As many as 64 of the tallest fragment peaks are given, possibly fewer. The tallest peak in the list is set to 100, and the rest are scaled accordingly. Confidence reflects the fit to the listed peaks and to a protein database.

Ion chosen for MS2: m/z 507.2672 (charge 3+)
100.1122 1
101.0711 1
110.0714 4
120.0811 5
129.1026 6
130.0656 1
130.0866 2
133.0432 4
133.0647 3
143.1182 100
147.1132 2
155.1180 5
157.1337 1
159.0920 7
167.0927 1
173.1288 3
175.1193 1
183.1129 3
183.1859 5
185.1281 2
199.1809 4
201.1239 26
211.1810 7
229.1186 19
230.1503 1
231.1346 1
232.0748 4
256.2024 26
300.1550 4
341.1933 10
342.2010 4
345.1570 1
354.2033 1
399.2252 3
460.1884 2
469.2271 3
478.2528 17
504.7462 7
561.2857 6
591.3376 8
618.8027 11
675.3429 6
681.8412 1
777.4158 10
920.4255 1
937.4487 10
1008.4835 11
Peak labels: y1 +K 147.11 | y7 777.42 | y9 +C(cam)A 1008.48 | y9(2+) 504.75 | y10(2+) +I 561.29 | y11(2+) +D 618.80 | y12(2+) +L 675.34 | b3 +(cam)-LLD 399.23 | y1-H2O 129.10 | y1-NH3 130.09 | y2-NH3(2+) 130.07 | a1 143.12 | a2 256.20 | internal LD-CO 201.12 | internal LD 229.12 | internal C(cam)A 232.07 | internal LDI 342.20 | internal IC(cam)A 345.16 | internal DIC(cam)A 460.19 | imm C(cam) 133.04
Rank 1: (cam)-LLDIC(cam)AAM(ox)GLLEK 0.80; else something else 0.20
Neutral mass: 1518.780 Da

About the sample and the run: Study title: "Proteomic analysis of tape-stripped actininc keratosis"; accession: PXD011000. Sample origin: Homo sapiens. Recorded for this sample: material: skin stratum corneum (tape strip); clinical group: actinic keratosis lesion. Digestion of the proteins employed trypsin. Instrument = Q Exactive; fragmentation = HCD.